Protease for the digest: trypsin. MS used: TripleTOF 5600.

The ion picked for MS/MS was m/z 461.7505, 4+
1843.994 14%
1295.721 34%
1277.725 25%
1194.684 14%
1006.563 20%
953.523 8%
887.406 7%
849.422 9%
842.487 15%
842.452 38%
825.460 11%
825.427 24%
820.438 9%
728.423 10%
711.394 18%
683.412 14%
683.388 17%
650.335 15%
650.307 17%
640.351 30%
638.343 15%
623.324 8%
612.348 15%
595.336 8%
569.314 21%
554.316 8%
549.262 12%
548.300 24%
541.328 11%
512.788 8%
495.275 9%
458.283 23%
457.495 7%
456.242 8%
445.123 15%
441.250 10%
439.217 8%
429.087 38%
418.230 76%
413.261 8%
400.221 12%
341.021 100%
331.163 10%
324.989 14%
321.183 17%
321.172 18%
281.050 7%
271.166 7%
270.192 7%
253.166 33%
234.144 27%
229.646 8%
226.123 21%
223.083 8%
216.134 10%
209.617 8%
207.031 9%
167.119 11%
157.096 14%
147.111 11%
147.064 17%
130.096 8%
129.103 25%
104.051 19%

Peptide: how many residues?
18 residues in total.

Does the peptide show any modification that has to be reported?
The answer is no.

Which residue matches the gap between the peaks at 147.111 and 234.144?
Measured gap 87.033 versus residue mass 87.032: a match to serine (S).

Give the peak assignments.
- 104.051: M immonium
- 129.103: y1-H2O
- 147.111: y1
- 209.617: y4++
- 216.134: y2-H2O
- 234.144: y2
- 253.166: b2-NH3
- 270.192: b2
- 321.172: y3
- 400.221: y4-H2O
- 413.261: a4
- 418.230: y4
- 441.250: b4
- 457.495: precursor-NH3++++
- 512.788: b10++
- 548.300: b11++
- 549.262: y5
- 569.314: b5
- 623.324: b6-NH3
- 638.343: y13++
- 640.351: b6
- 650.307: y6
- 683.388: a7
- 711.394: b7
- 820.438: y8
- 825.427: b8
- 953.523: b9
- 1006.563: b10-H2O
- 1194.684: b12
- 1277.725: b13-H2O
- 1295.721: b13

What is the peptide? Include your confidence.
IRNGQAANKAAVTMPSSK
Confidence: secure, 99%

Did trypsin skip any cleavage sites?
Yes, 2; the enzyme did not cut after R2 and K9.